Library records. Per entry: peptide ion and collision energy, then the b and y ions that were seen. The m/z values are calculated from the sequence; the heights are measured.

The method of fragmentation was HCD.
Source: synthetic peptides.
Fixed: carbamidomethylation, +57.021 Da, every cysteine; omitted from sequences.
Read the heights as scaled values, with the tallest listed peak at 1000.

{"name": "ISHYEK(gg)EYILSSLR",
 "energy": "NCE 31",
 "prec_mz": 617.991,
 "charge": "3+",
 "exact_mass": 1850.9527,
 "data": [[175.119, 60, "y1"], [201.123, 40, "b2"], [288.203, 10, "y2"], [338.182, 90, "b3"], [375.235, 80, "y3"], [426.253, 10, "y7^2+"], [436.717, 20, "b6^2+"], [462.267, 520, "y4"], [501.246, 110, "b4"], [575.351, 1000, "y5"], [582.770, 90, "b8^2+"], [611.843, 10, "y9^2+"], [630.288, 110, "b5"], [639.312, 40, "b9^2+"], [688.435, 360, "y6"], [826.426, 30, "y12^2+"], [851.499, 160, "y7"], [869.942, 30, "y13^2+"], [872.426, 30, "b6"], [980.541, 30, "y8"], [1001.469, 80, "b7"], [1164.532, 50, "b8"], [1277.616, 20, "b9"]]}

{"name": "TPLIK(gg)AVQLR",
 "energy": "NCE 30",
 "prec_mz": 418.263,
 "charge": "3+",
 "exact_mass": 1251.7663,
 "data": [[175.119, 290, "y1"], [199.108, 200, "b2"], [258.169, 40, "y4^2+"], [288.203, 330, "y2"], [312.192, 230, "b3"], [414.756, 120, "y6^2+"], [416.262, 1000, "y3"], [425.276, 90, "b4"], [471.298, 150, "y7^2+"], [515.330, 540, "y4"], [576.367, 120, "y9^2+"], [586.367, 760, "y5"], [738.451, 70, "b6"], [828.505, 200, "y6"], [941.589, 100, "y7"]]}

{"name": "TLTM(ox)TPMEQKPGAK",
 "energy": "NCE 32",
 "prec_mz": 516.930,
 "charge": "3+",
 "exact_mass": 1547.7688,
 "data": [[147.113, 130, "y1"], [215.139, 530, "b2"], [218.150, 30, "y2"], [275.171, 60, "y3"], [314.692, 40, "y6^2+"], [316.187, 60, "b3"], [372.224, 770, "y4"], [444.734, 50, "y8^2+"], [463.222, 30, "b4"], [493.260, 730, "y9^2+"], [500.319, 170, "y5"], [543.784, 580, "y10^2+"], [564.270, 40, "b5"], [617.302, 180, "y11^2+"], [628.378, 220, "y6"], [667.826, 600, "y12^2+"], [724.368, 20, "y13^2+"], [757.420, 300, "y7"], [888.461, 140, "y8"], [985.514, 1000, "y9"], [1086.561, 320, "y10"]]}

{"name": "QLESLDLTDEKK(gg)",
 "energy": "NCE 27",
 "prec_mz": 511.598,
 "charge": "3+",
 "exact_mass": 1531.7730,
 "data": [[242.150, 140, "b2"], [259.650, 30, "y3^2+"], [261.156, 130, "y1"], [317.164, 50, "y4^2+"], [367.688, 240, "y5^2+"], [371.193, 80, "b3"], [389.251, 130, "y2"], [424.230, 70, "y6^2+"], [458.225, 80, "b4"], [481.743, 70, "y7^2+"], [518.293, 250, "y3"], [538.285, 40, "y8^2+"], [571.309, 60, "b5"], [581.801, 70, "y9^2+"], [633.320, 820, "y4"], [636.820, 20, "b11^2+"], [646.322, 50, "y10^2+"], [686.336, 510, "b6"], [702.864, 10, "y11^2+"], [734.368, 1000, "y5"], [799.420, 90, "b7"], [847.452, 200, "y6"], [962.479, 200, "y7"]]}

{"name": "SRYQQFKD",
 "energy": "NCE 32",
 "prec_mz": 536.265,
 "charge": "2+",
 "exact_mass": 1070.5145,
 "data": [[244.140, 70, "b2"], [262.140, 300, "y2"], [268.135, 60, "b4^2+"], [332.164, 110, "b5^2+"], [407.204, 50, "b3"], [409.208, 100, "y3"], [535.262, 240, "b4"], [537.267, 30, "y4"], [663.321, 800, "b5"], [810.389, 1000, "b6"]]}

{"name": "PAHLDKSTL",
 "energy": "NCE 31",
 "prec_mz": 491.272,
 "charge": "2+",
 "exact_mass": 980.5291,
 "data": [[132.102, 180, "y1"], [169.097, 170, "b2"], [233.150, 310, "y2"], [306.156, 370, "b3"], [407.227, 1000, "y7^2+"], [425.725, 180, "b8^2+"], [442.745, 350, "y8^2+"], [534.267, 230, "b5"], [563.304, 270, "y5"], [662.362, 150, "b6"], [676.388, 370, "y6"], [749.394, 110, "b7"], [813.446, 270, "y7"]]}

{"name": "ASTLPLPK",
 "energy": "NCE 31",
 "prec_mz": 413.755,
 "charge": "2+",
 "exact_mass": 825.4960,
 "data": [[147.113, 50, "y1"], [159.076, 140, "b2"], [227.655, 70, "y4^2+"], [244.166, 1000, "y2"], [260.124, 40, "b3"], [284.197, 20, "y5^2+"], [357.250, 60, "y3"], [454.302, 830, "y4"], [567.386, 200, "y5"], [583.345, 20, "b6"], [668.434, 270, "y6"], [755.466, 130, "y7"]]}

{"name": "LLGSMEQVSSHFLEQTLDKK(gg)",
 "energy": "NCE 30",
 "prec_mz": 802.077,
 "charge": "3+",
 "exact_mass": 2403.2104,
 "data": [[227.175, 180, "b2"], [261.156, 70, "y1"], [284.197, 40, "b3"], [371.229, 20, "b4"], [389.251, 90, "y2"], [504.278, 80, "y3"], [617.362, 70, "y4"], [715.361, 20, "b13^2+"], [718.409, 70, "y5"], [730.381, 30, "y11^2+"], [759.371, 30, "b7"], [773.897, 110, "y12^2+"], [823.431, 70, "y13^2+"], [846.468, 50, "y6"], [887.460, 100, "y14^2+"], [951.981, 140, "y15^2+"], [975.511, 70, "y7"], [1017.502, 100, "y16^2+"], [1032.503, 50, "b10"], [1061.018, 130, "y17^2+"], [1088.595, 60, "y8"], [1089.528, 1000, "y18^2+"], [1146.070, 90, "y19^2+"], [1372.722, 20, "y10"]]}

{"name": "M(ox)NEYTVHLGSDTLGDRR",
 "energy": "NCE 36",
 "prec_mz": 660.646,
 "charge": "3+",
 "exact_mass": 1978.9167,
 "data": [[166.114, 470, "y2^2+"], [175.119, 670, "y1"], [262.086, 590, "b2"], [308.680, 30, "y5^2+"], [331.220, 700, "y2"], [359.204, 520, "y6^2+"], [391.128, 430, "b3"], [416.717, 30, "y7^2+"], [446.247, 20, "y3"], [460.233, 40, "y8^2+"], [488.744, 310, "y9^2+"], [503.268, 70, "y4"], [545.286, 510, "y10^2+"], [554.192, 20, "b4"], [613.815, 1000, "y11^2+"], [616.353, 30, "y5"], [663.350, 480, "y12^2+"], [713.873, 770, "y13^2+"], [717.400, 290, "y6"], [795.405, 670, "y14^2+"], [859.926, 350, "y15^2+"], [903.410, 20, "b16^2+"], [916.948, 170, "y16^2+"], [919.459, 30, "y8"], [976.481, 150, "y9"], [1089.565, 50, "y10"], [1226.624, 30, "y11"]]}

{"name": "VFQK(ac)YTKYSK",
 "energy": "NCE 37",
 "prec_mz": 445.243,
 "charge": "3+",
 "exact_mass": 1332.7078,
 "data": [[147.113, 670, "y1"], [199.108, 110, "y3^2+"], [234.145, 1000, "y2"], [247.144, 160, "b2"], [375.203, 270, "b3"], [395.211, 50, "y6^2+"], [397.208, 880, "y3"], [480.263, 230, "y7^2+"], [525.303, 400, "y4"], [544.293, 40, "y8^2+"], [626.351, 600, "y5"], [708.372, 140, "b5"], [789.414, 720, "y6"], [959.520, 550, "y7"]]}

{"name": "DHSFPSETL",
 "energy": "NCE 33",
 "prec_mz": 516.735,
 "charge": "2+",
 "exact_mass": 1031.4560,
 "data": [[132.102, 810, "y1"], [233.150, 1000, "y2"], [253.093, 970, "b2"], [292.627, 20, "b5^2+"], [336.143, 30, "b6^2+"], [340.125, 740, "b3"], [487.194, 870, "b4"], [546.277, 40, "y5"], [584.246, 120, "b5"], [671.278, 220, "b6"], [800.321, 430, "b7"], [901.369, 70, "b8"]]}

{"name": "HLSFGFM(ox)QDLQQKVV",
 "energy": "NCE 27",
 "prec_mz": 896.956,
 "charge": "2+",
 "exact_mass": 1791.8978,
 "data": [[251.150, 794, "b2"], [338.182, 118, "b3"], [345.250, 177, "y3"], [473.308, 59, "y4"], [485.251, 118, "b4"], [540.234, 59, "b9^2+"], [596.776, 88, "b10^2+"], [689.341, 118, "b6"], [714.451, 88, "y6"], [724.835, 88, "b12^2+"], [788.882, 88, "b13^2+"], [836.376, 118, "b7"], [838.417, 1000, "b14^2+"], [964.435, 88, "b8"], [1079.462, 235, "b9"], [1104.572, 59, "y9"], [1192.546, 235, "b10"], [1308.662, 59, "y11"], [1320.604, 265, "b11"], [1448.663, 206, "b12"], [1455.730, 59, "y12"], [1542.762, 235, "y13"]]}

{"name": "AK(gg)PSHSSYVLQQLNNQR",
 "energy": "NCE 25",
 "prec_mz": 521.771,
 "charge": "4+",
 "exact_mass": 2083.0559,
 "data": [[175.119, 40, "y1"], [266.135, 20, "y4^2+"], [303.178, 40, "y2"], [314.182, 100, "b2"], [322.677, 50, "y5^2+"], [386.707, 30, "y6^2+"], [395.540, 30, "b10^3+"], [417.220, 150, "y3"], [438.226, 80, "b11^3+"], [450.736, 20, "y7^2+"], [480.913, 30, "b12^3+"], [486.730, 210, "b8^2+"], [498.267, 20, "b4"], [507.278, 10, "y8^2+"], [518.607, 20, "b13^3+"], [531.263, 1000, "y4"], [536.265, 950, "b9^2+"], [592.807, 610, "b10^2+"], [635.326, 20, "b5"], [644.347, 520, "y5"], [656.836, 340, "b11^2+"], [720.865, 200, "b12^2+"], [722.358, 30, "b6"], [725.376, 30, "y12^2+"], [772.406, 280, "y6"], [777.407, 20, "b13^2+"], [900.465, 40, "y7"], [972.453, 40, "b8"], [1071.522, 120, "b9"], [1184.606, 50, "b10"]]}

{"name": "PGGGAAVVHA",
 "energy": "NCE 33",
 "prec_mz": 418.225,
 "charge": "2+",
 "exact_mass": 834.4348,
 "data": [[155.081, 240, "b2"], [212.103, 90, "b3"], [227.114, 1000, "y2"], [269.124, 100, "b4"], [326.182, 320, "y3"], [340.162, 140, "b5"], [373.701, 60, "b9^2+"], [411.199, 400, "b6"], [425.251, 70, "y4"], [496.288, 70, "y5"], [510.267, 400, "b7"], [567.325, 30, "y6"], [609.336, 140, "b8"], [624.346, 40, "y7"], [681.368, 120, "y8"], [738.389, 440, "y9"]]}